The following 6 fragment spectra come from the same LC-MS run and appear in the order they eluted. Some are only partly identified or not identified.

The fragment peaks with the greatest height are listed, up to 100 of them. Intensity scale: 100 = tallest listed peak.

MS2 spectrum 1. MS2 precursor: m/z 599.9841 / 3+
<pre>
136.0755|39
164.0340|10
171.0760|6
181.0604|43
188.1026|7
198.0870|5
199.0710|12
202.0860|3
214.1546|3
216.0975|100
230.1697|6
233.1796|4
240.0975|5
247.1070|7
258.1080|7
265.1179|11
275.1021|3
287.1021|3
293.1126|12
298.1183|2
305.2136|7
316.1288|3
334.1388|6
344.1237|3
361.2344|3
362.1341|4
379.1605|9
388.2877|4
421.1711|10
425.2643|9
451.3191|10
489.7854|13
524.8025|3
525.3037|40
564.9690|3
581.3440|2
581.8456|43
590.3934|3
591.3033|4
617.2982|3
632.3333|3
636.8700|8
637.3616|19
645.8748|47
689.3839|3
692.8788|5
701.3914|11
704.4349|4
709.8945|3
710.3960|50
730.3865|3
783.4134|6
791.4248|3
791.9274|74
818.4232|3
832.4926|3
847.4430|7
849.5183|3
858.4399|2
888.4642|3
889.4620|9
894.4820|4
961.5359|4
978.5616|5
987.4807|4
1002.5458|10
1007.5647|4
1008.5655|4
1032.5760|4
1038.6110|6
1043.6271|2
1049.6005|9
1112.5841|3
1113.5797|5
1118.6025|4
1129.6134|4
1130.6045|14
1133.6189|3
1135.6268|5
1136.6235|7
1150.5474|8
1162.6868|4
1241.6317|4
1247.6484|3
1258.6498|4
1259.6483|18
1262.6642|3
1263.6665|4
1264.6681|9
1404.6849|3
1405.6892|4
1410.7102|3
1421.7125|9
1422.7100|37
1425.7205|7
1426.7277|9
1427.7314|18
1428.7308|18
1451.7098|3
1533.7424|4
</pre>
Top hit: SQYEQLAEQNRK[TMTpro]
Confidence: 0.99
Ions assigned: y1 451.3191 | y3++ 361.2344 | y4 849.5183 | y4++ 425.2643 | y5 978.5616 | y5++ 489.7854 | y6 1049.6005 | y6++ 525.3037 | y7 1162.6868 | y7++ 581.8456 | y8++ 645.8748 | y9++ 710.3960 | y10++ 791.9274 | b2 216.0975 | b3 379.1605 | y2-NH3 590.3934 | y3-NH3 704.4349 | y4-NH3 832.4926 | y5-NH3 961.5359 | y6-NH3 1032.5760 | y8-H2O++ 636.8700 | y8-NH3++ 637.3616 | y9-H2O++ 701.3914 | y10-NH3++ 783.4134 | y11-NH3++ 847.4430 | b2-H2O 198.0870 | b2-NH3 199.0710 | b3-NH3 362.1341 | a2 188.1026 | internal EQ-H2O 240.0975 | internal EQ 258.1080 | internal YE-CO 265.1179 | internal YE-H2O 275.1021 | internal YE 293.1126 | internal QYE 421.1711 | Imm-Y 136.0755 | cleaved tag 305.2136

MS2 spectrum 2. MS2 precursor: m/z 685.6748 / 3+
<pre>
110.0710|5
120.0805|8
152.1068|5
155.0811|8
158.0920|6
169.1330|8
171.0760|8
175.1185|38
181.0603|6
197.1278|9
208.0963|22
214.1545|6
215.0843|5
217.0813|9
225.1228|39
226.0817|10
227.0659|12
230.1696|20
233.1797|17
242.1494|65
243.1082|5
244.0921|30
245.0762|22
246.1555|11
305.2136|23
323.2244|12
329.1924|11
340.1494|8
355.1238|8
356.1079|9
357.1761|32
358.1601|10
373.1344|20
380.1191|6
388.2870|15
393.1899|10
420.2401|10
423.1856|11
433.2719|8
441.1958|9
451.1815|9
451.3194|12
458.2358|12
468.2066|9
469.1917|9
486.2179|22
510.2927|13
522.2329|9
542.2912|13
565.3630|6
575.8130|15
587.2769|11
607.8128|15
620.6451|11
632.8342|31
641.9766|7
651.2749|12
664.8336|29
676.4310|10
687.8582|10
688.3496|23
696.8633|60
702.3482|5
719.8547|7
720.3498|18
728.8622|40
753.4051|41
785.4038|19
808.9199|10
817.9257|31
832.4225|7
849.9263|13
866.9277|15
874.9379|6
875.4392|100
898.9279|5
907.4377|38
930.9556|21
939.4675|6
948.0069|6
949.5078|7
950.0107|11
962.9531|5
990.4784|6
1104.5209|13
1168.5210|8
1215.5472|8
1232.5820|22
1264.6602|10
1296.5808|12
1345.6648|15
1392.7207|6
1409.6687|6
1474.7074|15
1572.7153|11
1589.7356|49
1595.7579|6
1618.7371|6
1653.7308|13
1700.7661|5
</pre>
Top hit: LQDEIQNMK[TMTpro]EEM[Oxidation]AR
Confidence: 0.99
Ions assigned: y1 175.1185 | y2 246.1555 | y3 393.1899 | y4 522.2329 | y5 651.2749 | y6++ 542.2912 | y7++ 607.8128 | y8++ 664.8336 | y9++ 728.8622 | y10++ 785.4038 | y11++ 849.9263 | y12++ 907.4377 | b2 242.1494 | b3 357.1761 | b4 486.2179 | y1-NH3 158.0920 | y3-CH4SO 329.1924 | y4-CH4SO 458.2358 | y5-CH4SO 587.2769 | y6-CH4SO++ 510.2927 | y7-CH4SO++ 575.8130 | y8-CH4SO 1264.6602 | y8-CH4SO++ 632.8342 | y9-CH4SO 1392.7207 | y9-CH4SO++ 696.8633 | y9-H2O++ 719.8547 | y9-NH3++ 720.3498 | y10-CH4SO++ 753.4051 | y11-CH4SO++ 817.9257 | y12-CH4SO++ 875.4392 | y12-NH3++ 898.9279 | y13-NH3++ 962.9531 | b2-NH3 225.1228 | b3-NH3 340.1494 | b4-H2O 468.2066 | b4-NH3 469.1917 | a2 214.1545 | internal QDE-H2O 355.1238 | internal DEI 358.1601 | internal QDE 373.1344 | cleaved tag 305.2136

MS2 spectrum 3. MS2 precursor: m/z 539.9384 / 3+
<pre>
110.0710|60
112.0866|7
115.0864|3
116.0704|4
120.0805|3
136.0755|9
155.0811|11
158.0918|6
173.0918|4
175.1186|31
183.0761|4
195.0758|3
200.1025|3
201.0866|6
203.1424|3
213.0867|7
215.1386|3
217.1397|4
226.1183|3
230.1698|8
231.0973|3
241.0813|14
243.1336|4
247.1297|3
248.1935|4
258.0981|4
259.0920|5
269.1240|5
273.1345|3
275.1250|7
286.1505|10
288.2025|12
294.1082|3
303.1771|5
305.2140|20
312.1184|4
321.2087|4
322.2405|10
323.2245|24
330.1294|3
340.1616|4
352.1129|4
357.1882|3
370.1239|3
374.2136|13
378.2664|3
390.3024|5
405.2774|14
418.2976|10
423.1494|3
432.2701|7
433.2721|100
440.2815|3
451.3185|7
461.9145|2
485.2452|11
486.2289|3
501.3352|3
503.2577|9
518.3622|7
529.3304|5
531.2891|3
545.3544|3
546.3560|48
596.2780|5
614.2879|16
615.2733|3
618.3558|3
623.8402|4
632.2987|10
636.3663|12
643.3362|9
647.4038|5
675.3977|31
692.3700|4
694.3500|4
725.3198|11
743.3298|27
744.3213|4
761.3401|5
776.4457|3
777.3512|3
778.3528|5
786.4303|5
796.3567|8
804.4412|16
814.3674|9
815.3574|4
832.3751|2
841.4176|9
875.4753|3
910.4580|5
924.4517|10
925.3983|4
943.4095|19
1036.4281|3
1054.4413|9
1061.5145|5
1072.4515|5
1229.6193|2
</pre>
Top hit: unidentified

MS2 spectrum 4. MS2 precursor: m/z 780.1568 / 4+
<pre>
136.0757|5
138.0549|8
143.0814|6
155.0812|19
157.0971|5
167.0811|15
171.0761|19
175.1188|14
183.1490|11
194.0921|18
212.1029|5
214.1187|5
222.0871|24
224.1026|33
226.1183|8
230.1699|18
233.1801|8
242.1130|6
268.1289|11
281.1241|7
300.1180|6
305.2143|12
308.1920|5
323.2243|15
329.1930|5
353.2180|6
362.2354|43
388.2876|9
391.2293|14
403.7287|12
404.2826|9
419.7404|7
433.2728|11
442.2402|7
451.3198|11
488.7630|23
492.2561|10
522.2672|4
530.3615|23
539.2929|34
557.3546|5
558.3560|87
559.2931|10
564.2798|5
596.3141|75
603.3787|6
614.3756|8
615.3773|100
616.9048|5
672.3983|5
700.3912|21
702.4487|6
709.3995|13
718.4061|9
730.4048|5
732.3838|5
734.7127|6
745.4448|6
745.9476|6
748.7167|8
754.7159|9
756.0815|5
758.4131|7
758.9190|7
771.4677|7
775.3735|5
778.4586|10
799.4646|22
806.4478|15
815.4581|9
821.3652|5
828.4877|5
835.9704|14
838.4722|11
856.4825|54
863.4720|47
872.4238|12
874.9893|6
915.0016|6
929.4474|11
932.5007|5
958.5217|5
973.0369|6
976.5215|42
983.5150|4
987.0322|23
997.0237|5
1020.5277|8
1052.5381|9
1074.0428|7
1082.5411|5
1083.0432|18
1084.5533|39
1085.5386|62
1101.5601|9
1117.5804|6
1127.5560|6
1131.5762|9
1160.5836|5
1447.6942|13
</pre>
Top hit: no confident match

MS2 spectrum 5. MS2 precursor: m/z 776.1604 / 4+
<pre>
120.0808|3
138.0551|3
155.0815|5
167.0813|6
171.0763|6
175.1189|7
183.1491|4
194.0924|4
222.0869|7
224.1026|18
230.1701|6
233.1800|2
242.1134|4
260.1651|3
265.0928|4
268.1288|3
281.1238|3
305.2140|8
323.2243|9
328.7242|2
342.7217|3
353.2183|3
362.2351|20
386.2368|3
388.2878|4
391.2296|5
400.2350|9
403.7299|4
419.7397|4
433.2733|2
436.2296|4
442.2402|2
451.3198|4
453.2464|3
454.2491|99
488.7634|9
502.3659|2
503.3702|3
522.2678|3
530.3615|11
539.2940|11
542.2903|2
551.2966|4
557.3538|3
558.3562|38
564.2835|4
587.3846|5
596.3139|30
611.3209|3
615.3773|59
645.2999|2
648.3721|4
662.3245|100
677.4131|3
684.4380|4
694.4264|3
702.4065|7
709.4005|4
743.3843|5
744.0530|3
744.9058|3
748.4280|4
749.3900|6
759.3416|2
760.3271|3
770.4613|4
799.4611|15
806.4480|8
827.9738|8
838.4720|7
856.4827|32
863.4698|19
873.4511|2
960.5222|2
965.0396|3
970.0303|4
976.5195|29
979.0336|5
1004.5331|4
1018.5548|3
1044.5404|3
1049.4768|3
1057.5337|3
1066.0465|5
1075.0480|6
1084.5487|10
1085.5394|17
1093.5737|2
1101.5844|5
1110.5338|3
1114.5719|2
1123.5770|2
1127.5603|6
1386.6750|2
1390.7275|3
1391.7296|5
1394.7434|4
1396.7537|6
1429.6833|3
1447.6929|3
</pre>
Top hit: [TMTpro]-GPVGPSGP[Oxidation]P[Oxidation]GK[TMTpro]DGTSGHP[Oxidation]GPIGPP[Oxidation]GPR
Confidence: 0.35
Close rivals: [TMTpro]-GPVGPSGPP[Oxidation]GK[TMTpro]DGTSGH[Oxidation]P[Oxidation]GPIGPP[Oxidation]GPR 0.05
Ions assigned under the best match: y1 175.1189 | y4 442.2402 | y5 539.2940 | y6 596.3139 | y7 709.4005 | y8 806.4480 | y8++ 403.7299 | y9 863.4698 | y10 976.5195 | y10++ 488.7634 | y20++ 1123.5770 | y20+++ 749.3900 | b1 362.2351 | b3 558.3562 | b4 615.3773 | b6 799.4611 | b7 856.4827 | y5-NH3 522.2678 | y20-H2O++ 1114.5719 | b5-H2O 694.4264 | b7-H2O 838.4720 | a3 530.3615 | a4 587.3846 | internal GPS-H2O 224.1026 | internal GPS 242.1134 | internal P[Oxidation]GP 268.1288 | cleaved tag 305.2140

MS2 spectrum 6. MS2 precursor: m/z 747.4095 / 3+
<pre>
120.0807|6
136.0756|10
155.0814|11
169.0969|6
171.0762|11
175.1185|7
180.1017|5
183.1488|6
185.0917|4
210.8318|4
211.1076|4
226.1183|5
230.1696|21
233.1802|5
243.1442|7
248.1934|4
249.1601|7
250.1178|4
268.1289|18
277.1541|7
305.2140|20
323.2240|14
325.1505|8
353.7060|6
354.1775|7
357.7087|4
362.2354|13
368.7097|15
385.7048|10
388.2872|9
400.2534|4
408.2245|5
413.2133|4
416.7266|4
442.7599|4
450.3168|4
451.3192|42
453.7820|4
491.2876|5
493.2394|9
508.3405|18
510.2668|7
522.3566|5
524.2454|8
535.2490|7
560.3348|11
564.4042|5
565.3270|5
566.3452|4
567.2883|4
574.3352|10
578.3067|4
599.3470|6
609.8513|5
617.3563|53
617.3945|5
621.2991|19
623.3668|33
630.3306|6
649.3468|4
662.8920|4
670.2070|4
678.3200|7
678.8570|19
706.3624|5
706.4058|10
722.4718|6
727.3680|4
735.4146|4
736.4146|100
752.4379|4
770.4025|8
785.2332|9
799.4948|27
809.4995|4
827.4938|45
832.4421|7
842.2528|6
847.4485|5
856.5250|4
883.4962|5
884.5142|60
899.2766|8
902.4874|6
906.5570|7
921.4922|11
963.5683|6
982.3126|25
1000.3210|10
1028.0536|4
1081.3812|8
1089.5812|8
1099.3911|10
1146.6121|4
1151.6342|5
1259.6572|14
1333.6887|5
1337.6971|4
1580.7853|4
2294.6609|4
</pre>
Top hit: [TMTpro]-GPTGPIGPP[Oxidation]GPAGQP[Oxidation]GDK[TMTpro]
Confidence: 0.90
Ions assigned: y1 451.3192 | y2 566.3452 | y3 623.3668 | y4 736.4146 | y4++ 368.7097 | y6 921.4922 | y8 1089.5812 | y9 1146.6121 | y10 1259.6572 | y10++ 630.3306 | y11++ 678.8570 | b1 362.2354 | b3 560.3348 | b4 617.3563 | b6 827.4938 | b7 884.5142 | b10 1151.6342 | y5-NH3 847.4485 | b4-H2O 599.3470 | a6 799.4948 | a7 856.5250 | internal GP 155.0814 | internal PA 169.0969 | internal P[Oxidation]G 171.0762 | internal PP[Oxidation] 211.1076 | internal GPA 226.1183 | internal GPP[Oxidation] 268.1289 | internal GPP[Oxidation]G 325.1505 | internal PAGQ 354.1775 | internal PP[Oxidation]GPAG 493.2394 | internal P[Oxidation]GPAGQ 524.2454 | cleaved tag 305.2140

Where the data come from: The origin of the sample is Homo sapiens. Peptides were generated by digestion with trypsin. Run on Orbitrap Exploris 480, fragmented with HCD.